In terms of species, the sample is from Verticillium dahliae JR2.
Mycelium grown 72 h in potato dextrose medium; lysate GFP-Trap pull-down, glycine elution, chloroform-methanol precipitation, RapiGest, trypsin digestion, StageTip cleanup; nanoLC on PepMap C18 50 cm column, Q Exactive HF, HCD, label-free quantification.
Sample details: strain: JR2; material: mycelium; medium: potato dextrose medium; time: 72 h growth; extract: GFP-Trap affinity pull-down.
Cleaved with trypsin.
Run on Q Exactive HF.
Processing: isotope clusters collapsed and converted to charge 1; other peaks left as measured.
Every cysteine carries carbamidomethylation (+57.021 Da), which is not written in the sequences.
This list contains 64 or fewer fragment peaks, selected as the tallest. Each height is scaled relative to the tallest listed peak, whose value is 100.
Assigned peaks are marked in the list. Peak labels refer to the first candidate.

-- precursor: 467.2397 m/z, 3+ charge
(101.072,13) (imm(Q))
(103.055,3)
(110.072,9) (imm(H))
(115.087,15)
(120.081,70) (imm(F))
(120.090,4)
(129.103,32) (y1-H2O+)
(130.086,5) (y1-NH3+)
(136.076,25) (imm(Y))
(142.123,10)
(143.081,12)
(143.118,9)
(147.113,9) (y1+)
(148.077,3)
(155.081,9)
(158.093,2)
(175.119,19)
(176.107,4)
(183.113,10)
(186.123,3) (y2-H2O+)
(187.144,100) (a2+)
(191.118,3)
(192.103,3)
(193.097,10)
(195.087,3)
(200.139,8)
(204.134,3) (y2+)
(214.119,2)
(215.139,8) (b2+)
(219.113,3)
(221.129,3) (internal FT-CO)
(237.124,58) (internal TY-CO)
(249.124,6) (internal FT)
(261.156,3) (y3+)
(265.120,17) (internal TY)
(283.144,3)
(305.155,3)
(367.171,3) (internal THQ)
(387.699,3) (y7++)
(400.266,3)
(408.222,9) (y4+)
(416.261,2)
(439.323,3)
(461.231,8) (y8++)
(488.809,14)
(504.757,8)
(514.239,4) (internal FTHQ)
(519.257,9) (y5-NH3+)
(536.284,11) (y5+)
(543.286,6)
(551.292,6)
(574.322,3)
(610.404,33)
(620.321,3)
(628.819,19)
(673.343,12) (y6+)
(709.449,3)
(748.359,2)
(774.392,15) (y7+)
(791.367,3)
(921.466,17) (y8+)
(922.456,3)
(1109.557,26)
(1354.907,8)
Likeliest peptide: TITYFTHQFGGK [99%]
Modified residues: none
Theoretical neutral mass: 1398.6932 Da
Precursor error: +2.9 ppm
Intensity explained: 62%
Backbone bonds with an ion: 9 of 11
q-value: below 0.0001
Protein: ACT domain-containing protein (BJF96_g7931, A0A2J8CV05)
Taxon: Verticillium dahliae
Measured neutral mass: 1398.697 Da